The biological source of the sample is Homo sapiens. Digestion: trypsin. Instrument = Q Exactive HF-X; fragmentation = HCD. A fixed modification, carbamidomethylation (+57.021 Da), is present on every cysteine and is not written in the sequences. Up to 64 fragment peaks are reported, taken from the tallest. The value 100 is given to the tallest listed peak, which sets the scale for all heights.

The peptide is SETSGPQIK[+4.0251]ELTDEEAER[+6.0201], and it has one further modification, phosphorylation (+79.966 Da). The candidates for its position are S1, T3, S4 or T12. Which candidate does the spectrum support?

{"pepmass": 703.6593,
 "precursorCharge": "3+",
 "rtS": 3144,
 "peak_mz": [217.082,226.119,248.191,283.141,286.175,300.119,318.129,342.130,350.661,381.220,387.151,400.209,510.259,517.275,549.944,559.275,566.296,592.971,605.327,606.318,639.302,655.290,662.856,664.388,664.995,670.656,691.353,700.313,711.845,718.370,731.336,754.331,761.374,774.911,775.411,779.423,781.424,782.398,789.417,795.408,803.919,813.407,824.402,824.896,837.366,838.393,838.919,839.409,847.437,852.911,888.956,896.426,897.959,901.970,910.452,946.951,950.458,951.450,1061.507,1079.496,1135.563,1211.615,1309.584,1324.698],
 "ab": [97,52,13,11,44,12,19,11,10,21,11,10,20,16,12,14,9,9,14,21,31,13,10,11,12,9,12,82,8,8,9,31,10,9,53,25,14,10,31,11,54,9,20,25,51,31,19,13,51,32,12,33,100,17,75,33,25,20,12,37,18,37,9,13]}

So it is T12: SETSGPQIK[+4.0251]ELT[+79.9663]DEEAER[+6.0201]. Putting the modification on T12 matches y10^2 at 655.290, y13^2 at 824.402 and y14^2 at 852.911; putting it on S4 does not. Judged by y13^2 at 824.402, y14^2 at 852.911 and y15^2 at 896.426, the fit is to T12 and not to T3. The signal assigned to b2 at 217.082, y15^2 at 896.426 and y16^2 at 946.951 is compatible with T12 and not with S1.

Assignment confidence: almost certain
Annotation: 897.959 y16-H3PO4^2, 217.082 b2, 803.919 y14-H3PO4^2, 775.411 y13-H3PO4^2, 226.119 internal-PQ, 847.437 y15-H3PO4^2, 837.366 y7-H3PO4, 1211.615 y10-H3PO4, 1079.496 y9-H3PO4, 946.951 y16^2, 896.426 y15^2, 852.911 y14^2, 639.302 y5, 754.331 y6, 950.458 y8-H3PO4, 606.318 y10-H3PO4^2, 381.220 y3, 510.259 y4, 824.402 y13^2, 318.129 b3, 1324.698 y11-H3PO4, 655.290 y10^2, 300.119 b3-H2O, 387.151 b4-H2O, 283.141 internal-GPQ, 662.856 y11-H3PO4^2, 1309.584 y10, 711.845 y11^2